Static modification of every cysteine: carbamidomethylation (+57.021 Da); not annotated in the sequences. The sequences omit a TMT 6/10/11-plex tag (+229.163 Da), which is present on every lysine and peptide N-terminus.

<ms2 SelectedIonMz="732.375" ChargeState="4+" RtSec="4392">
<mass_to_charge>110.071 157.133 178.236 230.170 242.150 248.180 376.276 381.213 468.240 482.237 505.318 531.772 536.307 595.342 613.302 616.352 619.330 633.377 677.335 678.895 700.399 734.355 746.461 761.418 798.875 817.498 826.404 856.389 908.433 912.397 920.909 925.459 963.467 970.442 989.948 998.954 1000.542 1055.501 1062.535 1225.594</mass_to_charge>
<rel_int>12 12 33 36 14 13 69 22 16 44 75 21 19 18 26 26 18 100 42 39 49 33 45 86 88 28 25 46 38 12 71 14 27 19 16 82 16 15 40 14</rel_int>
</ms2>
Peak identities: Imm-H = 110.071, intact tag = 230.170, int. IQ = 242.150, y1 = 376.276, b6^2 = 482.237, y2 = 505.318, b7^2 = 531.772, b3 = 595.342, b8^2 = 613.302, y3-NH3 = 616.352, y3 = 633.377, b9^2 = 677.335, b10^2 = 734.355, y4 = 746.461, b11^2 = 798.875, y5 = 817.498, b5 = 826.404, b12^2 = 856.389, b13-NH3^2 = 912.397, b13^2 = 920.909, b6 = 963.467, b14^2 = 970.442, b15-H2O^2 = 989.948, b15^2 = 998.954, b16^2 = 1055.501, b7 = 1062.535, b8 = 1225.594
Matches: {"HIDCAHVYQNEN(deam)EVGLAIQEK": "firm, 99%"}
Chemical formula: C121[13C]8H202N32[15N]2O41S
Calculated monoisotopic mass: 2925.4697 Da
Share of listed intensity explained: 73%
Backbone bonds with an ion: 17 of 20
From protein: NADP-dependent oxidoreductase domain-containing protein (AKR1B1, A0ABI7WVV1)
Residues: 42-62
Species: Felis catus
Order not shown by the fragments: H1-D3, C4-A5

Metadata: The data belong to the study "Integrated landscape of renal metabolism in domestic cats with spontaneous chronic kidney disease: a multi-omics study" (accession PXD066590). organism=Felis catus. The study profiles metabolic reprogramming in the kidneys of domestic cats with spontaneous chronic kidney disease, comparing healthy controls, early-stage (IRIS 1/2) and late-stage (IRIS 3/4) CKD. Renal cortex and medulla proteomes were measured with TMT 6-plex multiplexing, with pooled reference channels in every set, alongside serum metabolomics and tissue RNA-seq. Experimental condition: material: kidney medulla. The protease used was trypsin. Measured on Orbitrap Fusion Lumos.